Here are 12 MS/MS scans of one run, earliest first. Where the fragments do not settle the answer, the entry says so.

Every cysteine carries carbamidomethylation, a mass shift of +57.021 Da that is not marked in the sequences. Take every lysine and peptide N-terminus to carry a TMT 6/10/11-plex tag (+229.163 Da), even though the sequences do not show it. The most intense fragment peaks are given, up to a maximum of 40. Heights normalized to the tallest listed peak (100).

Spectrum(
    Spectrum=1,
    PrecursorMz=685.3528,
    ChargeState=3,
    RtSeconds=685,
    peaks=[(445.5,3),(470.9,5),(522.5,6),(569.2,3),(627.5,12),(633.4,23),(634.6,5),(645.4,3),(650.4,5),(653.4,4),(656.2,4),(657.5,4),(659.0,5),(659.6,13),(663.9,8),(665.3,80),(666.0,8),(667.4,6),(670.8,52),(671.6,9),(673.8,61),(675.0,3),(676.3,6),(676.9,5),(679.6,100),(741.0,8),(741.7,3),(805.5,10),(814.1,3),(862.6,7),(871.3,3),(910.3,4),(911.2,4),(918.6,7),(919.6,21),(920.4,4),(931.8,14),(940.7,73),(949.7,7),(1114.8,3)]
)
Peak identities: 670.8 (y11^2); 627.5 (b3 +RLQ); 1114.8 (b8); 665.3 (b10^2 +NT); 741.0 (b11^2 +E(na)); 805.5 (b12^2 +E); 862.6 (b13^2 +N); 940.7 (b14^2 +R); 931.8 (b14-H2O^2); 679.6 (prec-H2O^3)
Suggested sequence: RLQSIGTENTEENRR with a sodium ion in place of a proton (+21.982 Da); the site is not settled (confidence 90%)
Observed mass: 2053.037 Da

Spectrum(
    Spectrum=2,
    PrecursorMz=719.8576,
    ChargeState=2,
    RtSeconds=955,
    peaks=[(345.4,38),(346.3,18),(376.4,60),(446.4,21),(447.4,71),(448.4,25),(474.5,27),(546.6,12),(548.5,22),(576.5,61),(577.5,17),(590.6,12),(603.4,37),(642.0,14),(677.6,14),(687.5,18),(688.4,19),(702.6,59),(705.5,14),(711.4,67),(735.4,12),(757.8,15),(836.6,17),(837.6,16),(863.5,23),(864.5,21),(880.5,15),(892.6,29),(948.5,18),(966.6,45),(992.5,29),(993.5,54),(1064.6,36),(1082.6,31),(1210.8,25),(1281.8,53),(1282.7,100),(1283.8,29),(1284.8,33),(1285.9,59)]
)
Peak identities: 376.4 (y1 +K); 447.4 (y2 +A); 576.5 (y3 +Q(deam)); 705.5 (y4 +E); 836.6 (y5 +M); 345.4 (b1 +D); 603.4 (b3 +EE); 863.5 (b5 +ME); 992.5 (b6 +Q(deam)); 687.5 (y4-H2O); 688.4 (y4-NH3); 948.5 (y6-NH3); 446.4 (a2); 474.5 (b2 or y6-H2O^2); 448.4 (y2 M+1); 577.5 (y3 M+1)
Suggested sequence: DEEMEQ(deam)AK (confidence 99%)
Mass error: -3.9 ppm
Observed mass: 1437.701 Da
Order not fixed by the main ion series: none

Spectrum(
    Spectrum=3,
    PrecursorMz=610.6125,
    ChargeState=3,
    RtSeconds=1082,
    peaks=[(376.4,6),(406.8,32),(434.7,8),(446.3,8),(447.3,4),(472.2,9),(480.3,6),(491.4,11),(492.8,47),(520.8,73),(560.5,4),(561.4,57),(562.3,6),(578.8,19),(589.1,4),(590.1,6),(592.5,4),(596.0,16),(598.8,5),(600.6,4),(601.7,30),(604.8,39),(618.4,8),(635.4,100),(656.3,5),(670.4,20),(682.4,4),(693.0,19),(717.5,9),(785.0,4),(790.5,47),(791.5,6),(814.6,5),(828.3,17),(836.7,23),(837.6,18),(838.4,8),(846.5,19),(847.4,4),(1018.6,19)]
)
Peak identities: 491.4 (y4); 790.5 (y7 +LGE); 492.8 (y9^2 +GD(na)); 635.4 (y12^2 +GVE); 693.0 (y13^2 +D); 446.3 (b2 +SE); 561.4 (b3 +D); 618.4 (b4 +G); 717.5 (b5 +V); 846.5 (b6 +E); 520.8 (b8^2 +GD(na)); 670.4 (b11^2 +LGE); 785.0 (b13^2 +TQ); 828.3 (b14^2 +S); 604.8 (prec-H2O^3); 562.3 (b3 M+1); 791.5 (y7 M+1); 847.4 (b6 M+1)
Suggested sequence: SEDGVEGDLGETQSR plus a sodium ion in place of a proton (+21.982 Da), site not determined (confidence 90%)
From protein: AHNAK nucleoprotein (Ahnak, E9Q616)
Observed mass: 1828.816 Da

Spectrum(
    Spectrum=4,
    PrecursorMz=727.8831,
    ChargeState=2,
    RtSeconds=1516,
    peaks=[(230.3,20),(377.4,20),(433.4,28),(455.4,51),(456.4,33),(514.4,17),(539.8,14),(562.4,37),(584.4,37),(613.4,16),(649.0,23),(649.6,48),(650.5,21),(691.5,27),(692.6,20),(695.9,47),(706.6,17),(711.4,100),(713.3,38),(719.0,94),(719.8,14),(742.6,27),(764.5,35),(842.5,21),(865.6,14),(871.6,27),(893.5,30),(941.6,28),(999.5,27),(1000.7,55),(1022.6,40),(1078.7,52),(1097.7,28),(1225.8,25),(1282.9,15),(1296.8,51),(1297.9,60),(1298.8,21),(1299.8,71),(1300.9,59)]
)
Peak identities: 433.4 (y2 +GK); 562.4 (y3 +E); 713.3 (y4 +E(na)); 842.5 (y5 +E); 941.6 (y6 +V); 1078.7 (y7 +H); 539.8 (y7^2); 377.4 (b1 +F); 514.4 (b2 +H); 613.4 (b3 +V); 742.6 (b4 +E); 893.5 (b5 +E(na)); 1022.6 (b6 +E); 865.6 (a5); 719.0 (prec-H2O^2)
Suggested sequence: FHVEEEGK with a sodium ion in place of a proton (+21.982 Da); the site is not settled (confidence 90%)
Observed mass: 1453.752 Da

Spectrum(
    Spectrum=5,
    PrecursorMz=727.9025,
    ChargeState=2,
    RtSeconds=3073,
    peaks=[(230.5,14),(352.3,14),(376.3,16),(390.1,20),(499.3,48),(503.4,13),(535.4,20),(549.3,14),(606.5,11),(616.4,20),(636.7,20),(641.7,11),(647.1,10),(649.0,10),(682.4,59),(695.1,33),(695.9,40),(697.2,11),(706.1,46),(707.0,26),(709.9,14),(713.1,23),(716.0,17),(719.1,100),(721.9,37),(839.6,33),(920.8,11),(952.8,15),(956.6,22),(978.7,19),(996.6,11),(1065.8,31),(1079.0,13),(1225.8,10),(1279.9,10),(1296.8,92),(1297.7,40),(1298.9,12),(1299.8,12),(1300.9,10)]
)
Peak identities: 376.3 (y1 +K); 839.6 (y5); 952.8 (y6 +I); 1065.8 (y7 +I); 390.1 (b1 +C); 503.4 (b2 +I); 616.4 (b3 +I); 978.7 (b6 +PNE(na)); 719.1 (prec-H2O^2)
Suggested sequence: CIIPNETK plus a sodium ion in place of a proton (+21.982 Da), site not determined (confidence 45%); else CLIPNETK and a sodium ion in place of a proton (+21.982 Da), position not fixed by the fragments (confidence 45%)
Observed mass: 1453.790 Da

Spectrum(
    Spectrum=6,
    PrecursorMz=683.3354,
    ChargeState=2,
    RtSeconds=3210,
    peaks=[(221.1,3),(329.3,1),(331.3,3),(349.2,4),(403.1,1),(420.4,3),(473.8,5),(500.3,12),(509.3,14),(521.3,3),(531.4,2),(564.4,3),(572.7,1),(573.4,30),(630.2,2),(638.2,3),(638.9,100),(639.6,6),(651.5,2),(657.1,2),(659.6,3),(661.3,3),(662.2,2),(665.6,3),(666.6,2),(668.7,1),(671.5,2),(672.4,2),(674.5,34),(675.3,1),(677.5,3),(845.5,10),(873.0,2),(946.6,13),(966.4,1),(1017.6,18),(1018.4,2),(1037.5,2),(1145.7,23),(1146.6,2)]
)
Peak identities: 221.1 (y2 +MA); 349.2 (y3 +Q); 420.4 (y4 +A); 521.3 (y5 +T); 1037.5 (y10); 329.3 (b1 +V); 531.4 (b3 +AM); 659.6 (b4 +Q); 845.5 (b6 +DA); 946.6 (b7 +T); 1017.6 (b8 +A); 1145.7 (b9 +Q); 331.3 (y3-H2O); 674.5 (prec-H2O^2); 1018.4 (b8 M+1); 1146.6 (b9 M+1)
Suggested sequence: VAMQDATAQMA (confidence 99%)
Mass error: -5.0 ppm
From protein: Aconitate hydratase, mitochondrial (Aco2, Q99KI0)
Observed mass: 1364.656 Da
Order not fixed by the main ion series: A2-M3, D5-A6, M10-A11

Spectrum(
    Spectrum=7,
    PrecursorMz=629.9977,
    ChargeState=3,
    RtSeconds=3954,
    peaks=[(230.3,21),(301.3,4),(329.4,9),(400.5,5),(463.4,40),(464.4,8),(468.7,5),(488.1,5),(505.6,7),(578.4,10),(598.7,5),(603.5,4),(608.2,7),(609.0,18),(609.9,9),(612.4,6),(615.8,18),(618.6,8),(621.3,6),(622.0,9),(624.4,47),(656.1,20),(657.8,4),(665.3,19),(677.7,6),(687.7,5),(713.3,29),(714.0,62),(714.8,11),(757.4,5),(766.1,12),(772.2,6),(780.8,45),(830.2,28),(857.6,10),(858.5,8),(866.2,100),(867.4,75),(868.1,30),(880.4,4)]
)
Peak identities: 463.4 (y2 +SK); 578.4 (y3 +D); 488.1 (y7^2); 665.3 (y10^2 +QIN); 780.8 (y12^2 +MV); 329.4 (b1 +V); 656.1 (b10^2); 713.3 (b11^2 +D); 301.3 (a1); 624.4 (prec-H2O^3); 464.4 (y2 M+1)
Suggested sequence: VMVQINTSGEDSK and a sodium ion in place of a proton (+21.982 Da), position not fixed by the fragments (confidence 90%)
From protein: Pyridoxal phosphate homeostasis protein (Plpbp, Q9Z2Y8)
Observed mass: 1886.971 Da

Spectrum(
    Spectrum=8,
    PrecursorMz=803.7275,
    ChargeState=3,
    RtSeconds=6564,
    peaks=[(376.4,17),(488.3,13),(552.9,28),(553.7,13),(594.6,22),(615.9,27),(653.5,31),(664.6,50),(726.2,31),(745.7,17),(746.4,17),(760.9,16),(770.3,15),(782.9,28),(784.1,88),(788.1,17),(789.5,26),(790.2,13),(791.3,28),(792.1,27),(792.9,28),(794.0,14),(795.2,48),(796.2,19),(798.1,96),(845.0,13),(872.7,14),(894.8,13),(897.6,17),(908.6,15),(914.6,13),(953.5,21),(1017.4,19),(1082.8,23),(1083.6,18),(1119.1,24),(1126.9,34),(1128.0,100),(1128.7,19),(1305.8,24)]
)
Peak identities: 376.4 (y1 +K); 594.6 (y3 +SM); 488.3 (y6^2 +MVE(na)); 552.9 (y7^2 +E); 770.3 (y10^2 +RYD); 1305.8 (b9); 653.5 (b9^2); 908.6 (b13^2); 1017.4 (b15^2 +SM); 760.9 (y10-H2O^2); 798.1 (prec-H2O^3)
Suggested sequence: LAEQAERYDEMVESMK, carrying a sodium ion in place of a proton (+21.982 Da) at an undetermined site (confidence 25%)
Observed mass: 2408.161 Da

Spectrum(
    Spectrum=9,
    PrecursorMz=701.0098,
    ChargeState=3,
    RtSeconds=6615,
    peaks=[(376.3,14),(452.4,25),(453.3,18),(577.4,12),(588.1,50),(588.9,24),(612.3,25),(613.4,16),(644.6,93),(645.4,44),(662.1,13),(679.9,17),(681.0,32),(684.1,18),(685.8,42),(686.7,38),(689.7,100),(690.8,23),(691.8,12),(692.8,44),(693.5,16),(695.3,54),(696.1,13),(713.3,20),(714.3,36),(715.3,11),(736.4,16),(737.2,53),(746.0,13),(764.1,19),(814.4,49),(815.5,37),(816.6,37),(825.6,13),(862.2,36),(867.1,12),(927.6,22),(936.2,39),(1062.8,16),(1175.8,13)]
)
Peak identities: 452.4 (y4); 612.3 (y5 +C); 713.3 (y6 +T); 814.4 (y7 +T); 927.6 (y8 +I); 588.1 (b9^2); 644.6 (b10^2 +I); 825.6 (b13^2 +TTC); 736.4 (b12-H2O^2)
Suggested sequence: LESCGVADLITTCYGGR (confidence 99%)
Mass error: -5.1 ppm
Observed mass: 2100.008 Da
Order not fixed by the main ion series: L1-L9, Y14-R17

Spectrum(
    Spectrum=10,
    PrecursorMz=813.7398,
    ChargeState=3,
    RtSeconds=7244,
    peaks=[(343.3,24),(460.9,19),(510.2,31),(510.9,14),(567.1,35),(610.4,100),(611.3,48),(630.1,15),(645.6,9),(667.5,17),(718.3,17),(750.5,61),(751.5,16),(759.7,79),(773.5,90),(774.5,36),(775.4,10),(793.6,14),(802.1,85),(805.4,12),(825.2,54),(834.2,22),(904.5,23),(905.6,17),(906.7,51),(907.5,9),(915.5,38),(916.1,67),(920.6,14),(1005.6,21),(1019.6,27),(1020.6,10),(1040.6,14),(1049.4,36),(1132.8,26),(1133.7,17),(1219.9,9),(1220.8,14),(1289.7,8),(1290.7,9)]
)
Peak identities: 343.3 (y3 +AD(-h2o)R); 610.4 (y6 +PGI); 773.5 (y7 +Y); 904.5 (y8 +M); 1005.6 (y9 +T); 1220.8 (y12 +GGT); 920.6 (b6); 460.9 (b6^2); 1019.6 (b7 +V); 1132.8 (b8 +L); 567.1 (b8^2); 1219.9 (b9 +S); 667.5 (b11^2 +GG); 718.3 (b12^2 +T); 834.2 (b14^2 +TM); 915.5 (b15^2 +Y); 1049.4 (b18^2 +PGI); 1289.7 (y13-H2O); 645.6 (y13-H2O^2); 630.1 (b10-H2O^2); 825.2 (b14-H2O^2); 906.7 (b15-H2O^2); 611.3 (y6 M+1); 774.5 (y7 M+1); 1020.6 (b7 M+1); 1133.7 (b8 M+1)
Suggested sequence: DLYANNVLSGGTTMYPGIAD(-h2o)R (confidence 40%)
Observed mass: 2438.198 Da

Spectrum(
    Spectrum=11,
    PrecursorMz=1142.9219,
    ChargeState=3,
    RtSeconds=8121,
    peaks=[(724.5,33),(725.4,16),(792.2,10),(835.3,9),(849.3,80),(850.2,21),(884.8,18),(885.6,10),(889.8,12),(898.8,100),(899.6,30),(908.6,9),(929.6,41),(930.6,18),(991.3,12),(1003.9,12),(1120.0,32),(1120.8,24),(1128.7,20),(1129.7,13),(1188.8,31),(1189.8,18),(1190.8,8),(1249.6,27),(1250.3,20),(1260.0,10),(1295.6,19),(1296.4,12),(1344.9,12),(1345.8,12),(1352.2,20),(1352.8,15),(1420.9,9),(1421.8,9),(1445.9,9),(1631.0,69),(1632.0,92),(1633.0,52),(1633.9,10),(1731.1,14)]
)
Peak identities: 724.5 (y6); 908.6 (y8 +AL); 1128.7 (y10 +GY); 1631.0 (y14); 1120.0 (y20^2); 1249.6 (y23^2 +SGD); 929.6 (b7); 1188.8 (b10 +SGD); 1344.9 (b12 +GV); 1445.9 (b13 +T); 792.2 (b14^2 +H); 849.3 (b15^2 +N(deam)); 898.8 (b16^2 +V); 1295.6 (b23^2); 1352.2 (b24^2 +L); 1003.9 (b27^3 or b18^2); 725.4 (y6 M+1); 930.6 (b7 M+1); 1129.7 (y10 M+1); 1189.8 (b10 M+1); 1345.8 (b12 M+1)
Suggested sequence: TTGIVLDSGDGVTHN(deam)VPIYEGYALPHAIMR (confidence 75%)
Observed mass: 3425.744 Da

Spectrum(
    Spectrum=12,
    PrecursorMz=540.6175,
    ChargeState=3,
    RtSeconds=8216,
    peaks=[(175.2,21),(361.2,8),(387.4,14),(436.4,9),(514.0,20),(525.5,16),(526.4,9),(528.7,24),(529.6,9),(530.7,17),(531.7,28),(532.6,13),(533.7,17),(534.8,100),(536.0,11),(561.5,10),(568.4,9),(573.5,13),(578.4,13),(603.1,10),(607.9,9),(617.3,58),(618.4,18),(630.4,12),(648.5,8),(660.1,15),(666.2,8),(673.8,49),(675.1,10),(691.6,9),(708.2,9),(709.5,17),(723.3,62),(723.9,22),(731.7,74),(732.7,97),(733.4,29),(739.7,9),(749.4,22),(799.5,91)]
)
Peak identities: 175.2 (y1 +R); 387.4 (y3 +IV); 436.4 (y7^2); 530.7 (y9^2 +GM); 630.4 (y11^2 +IS); 361.2 (b1 +M); 561.5 (b3 +IS); 749.4 (b5 +GM); 617.3 (b9^2); 673.8 (b10^2 +I); 723.3 (b11^2 +V); 578.4 (y5-NH3); 534.8 (prec-H2O^3)
Suggested sequence: MISGMYLGEIVR with a sodium ion in place of a proton (+21.982 Da) (unlocalised) (confidence 90%)
Observed mass: 1618.831 Da

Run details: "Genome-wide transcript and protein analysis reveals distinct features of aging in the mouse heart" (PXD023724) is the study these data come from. Sample origin: Mus musculus. Recorded for this sample: strain: Diversity Outbred; material: heart; mixed in run: 10 mice of ages 6, 12 and 18 months, both sexes. The peptides come from proteins digested with trypsin. MS instrument: Orbitrap Fusion | fragmentation: CID. Expect fragment mass errors of up to 0.5 m/z.